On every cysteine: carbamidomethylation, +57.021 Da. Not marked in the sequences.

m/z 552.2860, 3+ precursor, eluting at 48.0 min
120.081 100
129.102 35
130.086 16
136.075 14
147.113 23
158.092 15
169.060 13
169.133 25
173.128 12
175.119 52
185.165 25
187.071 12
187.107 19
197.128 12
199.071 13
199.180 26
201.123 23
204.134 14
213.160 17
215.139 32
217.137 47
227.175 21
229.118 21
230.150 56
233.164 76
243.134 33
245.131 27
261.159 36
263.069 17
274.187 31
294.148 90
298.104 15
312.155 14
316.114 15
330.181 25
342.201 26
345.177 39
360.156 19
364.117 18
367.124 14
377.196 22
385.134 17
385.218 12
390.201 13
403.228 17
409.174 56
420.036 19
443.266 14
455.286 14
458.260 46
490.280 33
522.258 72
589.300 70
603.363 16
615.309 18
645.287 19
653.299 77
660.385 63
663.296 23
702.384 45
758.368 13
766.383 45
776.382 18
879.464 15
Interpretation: FIEGESLLLMLDM(ox)K
Certainty: very strong, 99%
PTMs: oxidation on M13 | Theoretical neutral mass: 1653.8358 Da | Matched intensity: 54% | Bonds covered: 10 of 13 | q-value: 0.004 | Neutral mass: 1653.836 Da
Assignments:
mz,ion
120.081,imm. F
294.148,y2
653.299,y5
233.164,a2
522.258,y4
589.300,y5-CH4SO
409.174,y3
230.150,y2-CH4SO
458.260,y4-CH4SO
766.383,y6
702.384,y6-CH4SO
345.177,y3-CH4SO
261.159,b2
129.102,y1-H2O
147.113,y1
663.296,b6
645.287,b6-H2O
360.156,int. MLD
776.382,b7
130.086,y1-NH3
316.114,int. EGE
298.104,int. EGE-H2O
879.464,y7
758.368,b7-H2O
390.201,b3

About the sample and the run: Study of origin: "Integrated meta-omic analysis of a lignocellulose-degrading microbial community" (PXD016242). Sample details: organism: SEM1b microbial consortium (Ruminiclostridium thermocellum, Coprothermobacter proteolyticus, Methanothermobacter thermautotrophicus and others); material: cells from culture; medium: spruce cellulose medium; time: 18 h. Protein digestion was performed with trypsin. MS2 spectra: HCD, acquired on Q Exactive.